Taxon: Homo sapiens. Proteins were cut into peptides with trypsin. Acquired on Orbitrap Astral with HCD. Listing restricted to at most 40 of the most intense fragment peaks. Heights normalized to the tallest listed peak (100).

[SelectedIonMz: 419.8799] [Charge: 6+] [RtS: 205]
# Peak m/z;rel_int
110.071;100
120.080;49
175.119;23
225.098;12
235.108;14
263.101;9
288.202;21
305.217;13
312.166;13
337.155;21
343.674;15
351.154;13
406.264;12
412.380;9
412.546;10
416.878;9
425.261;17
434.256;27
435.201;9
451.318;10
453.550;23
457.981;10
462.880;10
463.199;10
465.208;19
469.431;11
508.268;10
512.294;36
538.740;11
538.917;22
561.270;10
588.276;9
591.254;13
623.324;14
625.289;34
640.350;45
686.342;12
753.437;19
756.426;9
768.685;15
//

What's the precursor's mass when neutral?
It is 2513.236 Da, since (m/z − 1.00728) × 6 gives that value.

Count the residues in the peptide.
Peptide length = 17 residues.

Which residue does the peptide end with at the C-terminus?
Arginine, R.

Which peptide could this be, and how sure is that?
(+304.21)-EHDYRDEHLDFIQSHLR
Confidence: 0.99

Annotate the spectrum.
110.07 imm. H, 120.08 imm. F, 640.35 y5, 512.29 y4, 625.29 b7^2, 434.26 b1, 175.12 y1, 538.92 b10^3, 288.20 y2, 753.44 y6, 425.26 y3, 343.67 b3^2, 623.32 y5-NH3, 235.11 internal-DF-CO, 312.17 y5-NH3^2, 225.10 internal-SH, 406.26 a1, 686.34 b3, 462.88 b8^3, 508.27 y8^2, 416.88 precursor-H2O^6, 263.10 internal-DF

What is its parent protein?
Cytoplasmic dynein 1 light intermediate chain 2 (DYNC1LI2, O43237), residues 243 to 259.

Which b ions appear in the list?
b1, b3, b7, b8 and b10.